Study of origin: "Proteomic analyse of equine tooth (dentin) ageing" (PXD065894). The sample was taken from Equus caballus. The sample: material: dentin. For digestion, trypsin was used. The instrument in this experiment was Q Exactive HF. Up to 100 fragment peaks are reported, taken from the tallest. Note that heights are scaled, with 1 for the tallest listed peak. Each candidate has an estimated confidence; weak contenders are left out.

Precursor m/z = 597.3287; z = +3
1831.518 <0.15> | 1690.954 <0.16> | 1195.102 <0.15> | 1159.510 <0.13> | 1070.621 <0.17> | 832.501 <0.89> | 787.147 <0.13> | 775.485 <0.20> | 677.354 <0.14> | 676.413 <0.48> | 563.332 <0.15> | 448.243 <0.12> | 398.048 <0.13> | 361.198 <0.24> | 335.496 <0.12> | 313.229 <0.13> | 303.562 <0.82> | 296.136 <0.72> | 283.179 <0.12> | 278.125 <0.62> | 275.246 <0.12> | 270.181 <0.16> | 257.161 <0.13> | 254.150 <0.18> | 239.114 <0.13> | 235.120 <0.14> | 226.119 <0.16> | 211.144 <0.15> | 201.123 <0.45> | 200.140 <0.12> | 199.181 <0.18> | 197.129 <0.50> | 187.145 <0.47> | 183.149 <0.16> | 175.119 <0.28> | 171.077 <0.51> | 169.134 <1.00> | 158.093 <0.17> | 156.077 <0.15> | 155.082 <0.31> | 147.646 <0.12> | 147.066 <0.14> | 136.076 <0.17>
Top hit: SAHPVLDTHGVIIFGAR - high
PTMs: none | Error: +0.4 ppm | Share of listed intensity explained: 33% | Backbone bonds with an ion: 7 of 16 | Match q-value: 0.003 | Species: Equus caballus | Measured neutral mass: 1788.964 Da
Marked peaks: 158.093 [y1-NH3], 175.119 [y1], 270.181 [GVI internal], 278.125 [b3-H2O], 296.136 [b3], 563.332 [y5], 676.413 [y6], 775.485 [y7], 832.501 [y8], 1070.621 [y10]